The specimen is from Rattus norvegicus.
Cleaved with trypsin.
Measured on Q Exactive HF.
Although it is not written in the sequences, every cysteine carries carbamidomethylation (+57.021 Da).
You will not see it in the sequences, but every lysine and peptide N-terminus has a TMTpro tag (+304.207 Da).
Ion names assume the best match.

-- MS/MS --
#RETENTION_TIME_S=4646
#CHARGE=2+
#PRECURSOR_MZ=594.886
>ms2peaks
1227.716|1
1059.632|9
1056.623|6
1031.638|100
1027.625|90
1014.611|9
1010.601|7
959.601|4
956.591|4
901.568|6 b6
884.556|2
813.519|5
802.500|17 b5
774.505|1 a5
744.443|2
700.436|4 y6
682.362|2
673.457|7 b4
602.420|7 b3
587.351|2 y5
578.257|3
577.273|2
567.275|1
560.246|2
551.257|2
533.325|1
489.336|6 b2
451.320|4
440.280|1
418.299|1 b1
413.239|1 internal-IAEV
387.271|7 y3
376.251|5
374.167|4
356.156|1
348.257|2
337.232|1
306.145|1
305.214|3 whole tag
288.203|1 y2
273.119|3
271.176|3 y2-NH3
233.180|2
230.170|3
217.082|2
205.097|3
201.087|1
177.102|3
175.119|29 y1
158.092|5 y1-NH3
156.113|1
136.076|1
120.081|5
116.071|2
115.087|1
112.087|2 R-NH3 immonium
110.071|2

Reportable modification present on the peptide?
No reportable modification.

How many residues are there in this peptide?
It has 8 residues.

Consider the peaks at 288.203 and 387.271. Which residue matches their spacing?
The separation is 99.068, consistent with valine (V) at residue mass 99.068.

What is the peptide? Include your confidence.
LAIAEVLR (prob. 0.99)

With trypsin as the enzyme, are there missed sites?
It has none.

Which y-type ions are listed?
y1, y2, y3, y5 and y6.

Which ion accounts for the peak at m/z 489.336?
m/z 489.336 is assigned as b2, that is, the first 2 residues (LA), charge 1+.

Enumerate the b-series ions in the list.
b1, b2, b3, b4, b5 and b6.